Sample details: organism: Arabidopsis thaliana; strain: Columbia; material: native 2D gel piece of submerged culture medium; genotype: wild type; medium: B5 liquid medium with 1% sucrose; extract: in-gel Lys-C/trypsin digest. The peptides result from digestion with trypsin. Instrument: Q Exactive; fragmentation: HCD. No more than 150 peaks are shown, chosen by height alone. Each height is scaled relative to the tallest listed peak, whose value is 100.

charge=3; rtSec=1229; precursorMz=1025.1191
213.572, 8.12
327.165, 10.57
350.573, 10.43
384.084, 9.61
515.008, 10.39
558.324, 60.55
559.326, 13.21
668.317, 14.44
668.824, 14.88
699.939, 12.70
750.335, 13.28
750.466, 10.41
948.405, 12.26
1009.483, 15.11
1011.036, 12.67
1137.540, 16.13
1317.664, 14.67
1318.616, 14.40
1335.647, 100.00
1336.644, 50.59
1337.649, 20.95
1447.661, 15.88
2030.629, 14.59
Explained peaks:
- y5, 558.324
- y5 iso1, 559.326
- y12++, 668.317
- y12++ iso1, 668.824
- y8, 1009.483
- y10, 1137.540
- y12-NH3, 1318.616
- y12, 1335.647
- y12 iso1, 1336.644
- y12 iso2, 1337.649
Candidate peptides:
1. AIDYAC[Carbamidomethyl]GNGADC[Carbamidomethyl]TQIQPTGAC[Carbamidomethyl]YQPNTVK | 60%
Observed mass: 3072.335 Da